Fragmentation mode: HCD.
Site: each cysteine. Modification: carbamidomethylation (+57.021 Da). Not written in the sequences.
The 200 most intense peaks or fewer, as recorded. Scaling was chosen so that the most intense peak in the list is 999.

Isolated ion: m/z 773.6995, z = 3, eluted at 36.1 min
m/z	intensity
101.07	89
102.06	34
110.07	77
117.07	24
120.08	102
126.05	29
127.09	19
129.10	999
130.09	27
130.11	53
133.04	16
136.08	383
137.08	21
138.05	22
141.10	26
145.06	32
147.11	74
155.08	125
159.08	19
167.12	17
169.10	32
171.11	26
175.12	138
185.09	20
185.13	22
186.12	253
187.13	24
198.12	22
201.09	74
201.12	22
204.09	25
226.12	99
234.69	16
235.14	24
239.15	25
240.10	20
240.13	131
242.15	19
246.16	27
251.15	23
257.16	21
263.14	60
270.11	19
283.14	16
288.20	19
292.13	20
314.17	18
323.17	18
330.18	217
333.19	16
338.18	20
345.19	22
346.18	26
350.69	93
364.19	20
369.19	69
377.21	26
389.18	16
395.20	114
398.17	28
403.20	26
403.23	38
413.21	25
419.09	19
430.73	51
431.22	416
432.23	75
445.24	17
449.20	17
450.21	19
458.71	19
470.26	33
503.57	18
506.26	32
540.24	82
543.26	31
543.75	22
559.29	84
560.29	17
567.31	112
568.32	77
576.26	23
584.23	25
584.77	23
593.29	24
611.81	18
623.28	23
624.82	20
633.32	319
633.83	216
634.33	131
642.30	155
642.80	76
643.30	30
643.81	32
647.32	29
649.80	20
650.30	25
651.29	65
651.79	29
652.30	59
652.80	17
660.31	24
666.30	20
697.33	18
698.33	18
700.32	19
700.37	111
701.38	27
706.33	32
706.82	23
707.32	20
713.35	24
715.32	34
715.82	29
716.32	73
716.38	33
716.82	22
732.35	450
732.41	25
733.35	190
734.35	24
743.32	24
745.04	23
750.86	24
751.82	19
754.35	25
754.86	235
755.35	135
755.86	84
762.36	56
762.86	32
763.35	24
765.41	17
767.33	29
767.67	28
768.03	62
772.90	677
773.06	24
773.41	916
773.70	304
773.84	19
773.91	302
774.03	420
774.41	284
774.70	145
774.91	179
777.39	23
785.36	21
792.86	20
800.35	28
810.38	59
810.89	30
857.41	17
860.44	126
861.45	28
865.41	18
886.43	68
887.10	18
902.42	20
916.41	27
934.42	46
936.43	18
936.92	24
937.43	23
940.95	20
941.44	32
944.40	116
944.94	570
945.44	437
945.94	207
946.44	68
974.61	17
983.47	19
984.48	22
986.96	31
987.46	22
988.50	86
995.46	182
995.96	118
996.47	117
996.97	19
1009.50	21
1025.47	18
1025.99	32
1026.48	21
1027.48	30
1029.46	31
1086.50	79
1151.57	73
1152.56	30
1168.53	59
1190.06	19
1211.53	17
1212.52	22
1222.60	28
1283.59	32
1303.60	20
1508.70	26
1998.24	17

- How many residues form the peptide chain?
  Residues: 21.

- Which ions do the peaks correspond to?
  175.12 y1 +R
377.21 y3 +TT
506.26 y4 +E
732.35 y6 +PE
860.44 y7 +K
430.73 y7++
988.50 y8 +Q
1151.57 y9 +Y
1222.60 y10 +A
611.81 y10++
810.38 y13++ +FSY
944.94 y16++ +PGD
995.46 y17++ +T
145.06 b2 +SG
330.18 b4 +GK
431.22 b5 +T
700.32 b8 +PGD
934.42 b10 +FS
1168.53 b12 +YA
584.77 b12++
666.30 b13++ +Y
715.32 y6-NH3
936.43 y16-NH3++
413.21 b5-H2O
916.41 b10-H2O
458.71 b10-H2O++
540.24 b11-H2O++
117.07 a2
403.23 a5
768.03 precursor-NH3+++
773.70 precursor+++
127.09 PG-CO internal
155.08 PG internal
186.12 GK internal
257.16 QK internal
270.11 PGD internal
292.13 YQ internal
398.17 FSY internal
101.07 immonium Q
102.06 immonium E
120.08 immonium F
136.08 immonium Y
137.08 immonium Y M+1
187.13 GK internal M+1
432.23 b5 M+1
733.35 y6 M+1
734.35 y6 M+2
774.03 precursor+++ M+1
810.89 y13++ M+1
861.45 y7 M+1
945.44 y16++ M+1
945.94 y16++ M+2
946.44 y16++ M+3
995.96 y17++ M+1
996.47 y17++ M+2
996.97 y17++ M+3
1152.56 y9 M+1

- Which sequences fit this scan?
  * SGGKTPGDFSYAYQKPEETTR 0.99

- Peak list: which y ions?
  y1, y3, y4, y6, y7, y8, y9, y10, y13, y16 and y17.